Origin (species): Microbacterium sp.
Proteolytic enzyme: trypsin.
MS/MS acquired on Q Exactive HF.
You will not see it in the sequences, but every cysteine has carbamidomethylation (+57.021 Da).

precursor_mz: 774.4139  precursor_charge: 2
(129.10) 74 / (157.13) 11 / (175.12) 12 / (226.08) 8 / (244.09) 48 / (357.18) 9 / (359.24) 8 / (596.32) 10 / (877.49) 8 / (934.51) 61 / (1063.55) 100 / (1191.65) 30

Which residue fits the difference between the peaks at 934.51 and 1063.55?
A difference of 129.04 is observed; it matches glutamate (E), residue mass 129.04.

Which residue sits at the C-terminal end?
R, that is, arginine.

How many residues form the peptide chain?
A total of 14 residues.

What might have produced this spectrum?
ENLKEGGTVNFAIR
Reliability: 0.99

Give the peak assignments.
y1 = 175.12; b2-H2O = 226.08; b2 = 244.09; b3 = 357.18; y3 = 359.24; y11^2+ = 596.32; y8 = 877.49; y9 = 934.51; y10 = 1063.55; y11 = 1191.65

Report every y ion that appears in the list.
y1, y3, y8, y9, y10 and y11.

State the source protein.
ABC transporter family substrate-binding protein (NMQ05_07820, A0ACD4BA27, Microbacterium maritypicum), residues 53 to 66; number of other genes with the same peptide: 1.

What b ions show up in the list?
b2 and b3.